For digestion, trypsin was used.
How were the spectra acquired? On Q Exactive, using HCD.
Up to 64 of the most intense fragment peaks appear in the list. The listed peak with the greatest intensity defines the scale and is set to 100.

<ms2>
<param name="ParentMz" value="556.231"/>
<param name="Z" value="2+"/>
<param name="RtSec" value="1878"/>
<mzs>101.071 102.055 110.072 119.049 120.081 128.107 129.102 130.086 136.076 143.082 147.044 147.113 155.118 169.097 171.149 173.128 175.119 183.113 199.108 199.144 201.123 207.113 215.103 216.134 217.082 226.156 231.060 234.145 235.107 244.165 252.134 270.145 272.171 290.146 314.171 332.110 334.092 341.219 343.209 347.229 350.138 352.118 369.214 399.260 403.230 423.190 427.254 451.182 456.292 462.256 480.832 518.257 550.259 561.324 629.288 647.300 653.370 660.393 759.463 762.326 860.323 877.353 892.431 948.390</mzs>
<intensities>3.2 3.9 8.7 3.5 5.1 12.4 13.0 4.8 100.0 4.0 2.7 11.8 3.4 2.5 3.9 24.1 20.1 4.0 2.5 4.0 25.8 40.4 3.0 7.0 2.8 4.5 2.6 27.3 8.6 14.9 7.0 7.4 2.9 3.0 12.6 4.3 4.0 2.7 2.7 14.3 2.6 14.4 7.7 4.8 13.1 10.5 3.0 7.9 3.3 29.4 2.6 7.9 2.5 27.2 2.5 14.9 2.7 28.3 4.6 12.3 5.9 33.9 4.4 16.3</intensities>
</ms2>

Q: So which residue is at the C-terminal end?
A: Arginine, R.

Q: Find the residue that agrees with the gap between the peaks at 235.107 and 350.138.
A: The step is 115.031; asparagine (N) with deamidation has residue mass 115.027 and matches it.

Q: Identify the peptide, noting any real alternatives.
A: YAN[Deamidated]DEDLDR, 99%

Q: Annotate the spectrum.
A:
m/z 136.076: imm. Y
m/z 207.113: a2
m/z 877.353: y7
m/z 175.119: y1
m/z 948.390: y8
m/z 647.300: y5
m/z 403.230: y3
m/z 762.326: y6
m/z 235.107: b2
m/z 518.257: y4
m/z 860.323: y7-NH3
m/z 102.055: imm. E
m/z 290.146: y2
m/z 350.138: b3
m/z 231.060: internal N[Deamidated]D
m/z 629.288: y5-H2O

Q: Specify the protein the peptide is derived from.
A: BUD13 homolog (anon-WO0118547.376, Q9VC60), residues 552 to 560.

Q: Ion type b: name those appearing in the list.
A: b2 and b3.